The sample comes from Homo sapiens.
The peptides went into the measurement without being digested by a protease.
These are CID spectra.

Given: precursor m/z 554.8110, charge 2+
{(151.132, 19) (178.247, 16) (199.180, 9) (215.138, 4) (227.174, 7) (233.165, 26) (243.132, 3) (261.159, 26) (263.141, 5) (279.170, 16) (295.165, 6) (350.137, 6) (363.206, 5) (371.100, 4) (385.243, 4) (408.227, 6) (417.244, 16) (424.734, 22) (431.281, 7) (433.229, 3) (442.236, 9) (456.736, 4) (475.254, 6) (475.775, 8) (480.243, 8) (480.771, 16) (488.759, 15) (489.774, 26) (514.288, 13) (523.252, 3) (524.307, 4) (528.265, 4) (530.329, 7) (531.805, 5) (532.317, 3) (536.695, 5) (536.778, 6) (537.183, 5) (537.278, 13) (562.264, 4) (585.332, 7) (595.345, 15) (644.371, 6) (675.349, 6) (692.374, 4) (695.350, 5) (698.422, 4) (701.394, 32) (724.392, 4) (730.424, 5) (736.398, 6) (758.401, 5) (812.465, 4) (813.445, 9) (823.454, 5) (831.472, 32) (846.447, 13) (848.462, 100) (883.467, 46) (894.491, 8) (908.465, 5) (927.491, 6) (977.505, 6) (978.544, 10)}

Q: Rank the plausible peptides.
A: FLFGNIREL, 99%

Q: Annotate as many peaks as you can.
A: a2+ (233.165); y2-H2O+ (243.132); b2+ (261.159); b3+ (408.227); y3+ (417.244); b7++ (424.734); y4+ (530.329); b5-NH3+ (562.264); y5+ (644.371); b6-NH3+ (675.349); b6+ (692.374); y6+ (701.394); b7+ (848.462); b8+ (977.505)
Probable co-eluting peptide: LLFERATFL (2+, m/z 555.32): b2+ (227.174); y2+ (279.170); b6+ (730.424); y6+ (736.398); b7+ (831.472); y7+ (883.467); b8+ (978.544)